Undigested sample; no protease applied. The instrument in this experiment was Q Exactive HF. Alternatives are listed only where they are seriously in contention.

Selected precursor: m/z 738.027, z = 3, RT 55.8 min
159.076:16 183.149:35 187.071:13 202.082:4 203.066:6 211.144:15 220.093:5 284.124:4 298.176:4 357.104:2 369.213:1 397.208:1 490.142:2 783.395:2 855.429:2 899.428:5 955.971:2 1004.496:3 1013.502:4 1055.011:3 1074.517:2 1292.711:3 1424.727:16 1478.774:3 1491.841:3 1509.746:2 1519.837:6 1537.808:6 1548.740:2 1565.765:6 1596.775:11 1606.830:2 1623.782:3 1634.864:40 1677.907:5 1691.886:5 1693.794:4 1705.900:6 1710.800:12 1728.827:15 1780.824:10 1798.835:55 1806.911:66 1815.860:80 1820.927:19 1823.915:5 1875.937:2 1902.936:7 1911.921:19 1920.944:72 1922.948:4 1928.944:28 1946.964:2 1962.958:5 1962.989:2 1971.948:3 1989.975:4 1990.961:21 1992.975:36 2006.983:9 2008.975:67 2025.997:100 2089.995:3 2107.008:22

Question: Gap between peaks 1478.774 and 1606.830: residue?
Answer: Gap of 128.056 observed, consistent with residue mass 128.059 for glutamine (Q).

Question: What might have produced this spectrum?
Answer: GEPLSYTRFSLARQVDGDNS (prob. 99%)

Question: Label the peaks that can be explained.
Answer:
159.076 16 a2
183.149 35 internal PL-CO
187.071 13 b2
202.082 4 y2-H2O
203.066 6 y2-NH3
211.144 15 internal PL
220.093 5 y2
284.124 4 b3
298.176 4 internal PLS
357.104 2 ?
369.213 1 a4
397.208 1 b4
490.142 2 y5-NH3
783.395 2 ?
855.429 2 ?
899.428 5 y16-H2O++
955.971 2 y17-H2O++
1004.496 3 y18-H2O++
1013.502 4 y18++
1055.011 3 ?
1074.517 2 y10
1292.711 3 ?
1424.727 16 ?
1478.774 3 b13
1491.841 3 ?
1509.746 2 ?
1519.837 6 ?
1537.808 6 ?
1548.740 2 y14-NH3
1565.765 6 y14
1596.775 11 ?
1606.830 2 b14
1623.782 3 ?
1634.864 40 ?
1677.907 5 a15
1691.886 5 ?
1693.794 4 ?
1705.900 6 b15
1710.800 12 ?
1728.827 15 y15
1780.824 10 ?
1798.835 55 y16-NH3
1806.911 66 ?
1815.860 80 y16
1820.927 19 b16
1823.915 5 ?
1875.937 2 ?
1902.936 7 ?
1911.921 19 y17-NH3
1920.944 72 ?
1922.948 4 ?
1928.944 28 y17
1946.964 2 ?
1962.958 5 ?
1962.989 2 ?
1971.948 3 ?
1989.975 4 ?
1990.961 21 ?
1992.975 36 b18
2006.983 9 ?
2008.975 67 y18-NH3
2025.997 100 y18
2089.995 3 b19-NH3
2107.008 22 b19

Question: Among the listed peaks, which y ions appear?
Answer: y2, y10, y14, y15, y16, y17 and y18.

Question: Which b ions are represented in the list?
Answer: b2, b3, b4, b13, b14, b15, b16, b18 and b19.

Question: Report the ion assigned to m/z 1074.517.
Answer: The annotation at m/z 1074.517 is y10, which stands for the last 10 residues (LARQVDGDNS), charge 1+.

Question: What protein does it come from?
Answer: Transferrin receptor protein 1 (TFRC, P02786, Homo sapiens), residues 15 to 34.